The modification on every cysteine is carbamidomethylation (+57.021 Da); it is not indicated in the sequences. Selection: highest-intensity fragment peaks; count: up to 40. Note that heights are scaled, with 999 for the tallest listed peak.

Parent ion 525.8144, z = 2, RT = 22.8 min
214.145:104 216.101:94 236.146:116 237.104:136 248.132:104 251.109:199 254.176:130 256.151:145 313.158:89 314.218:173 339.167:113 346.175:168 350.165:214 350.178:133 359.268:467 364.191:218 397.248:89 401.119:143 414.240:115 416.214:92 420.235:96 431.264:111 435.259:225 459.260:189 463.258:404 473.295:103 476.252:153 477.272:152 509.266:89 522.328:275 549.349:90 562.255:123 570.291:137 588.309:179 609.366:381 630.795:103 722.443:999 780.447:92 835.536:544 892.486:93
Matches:
1) SQIISYVLK: very high
PTMs: none; Calculated mass: 1049.6121 Da; Error: +2.0 ppm; Taxon: Plasmodium berghei; Residues whose order the peaks leave open: S1-Q2, V7-K9
Marked peaks:
359.268  y3
522.328  y4
609.366  y5
722.443  y6
835.536  y7
216.101  b2
473.295  y8-18^2
364.191  int ISY
463.258  int ISYV
477.272  int IISY

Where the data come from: Digestion enzyme: trypsin. Measured on timsTOF Pro.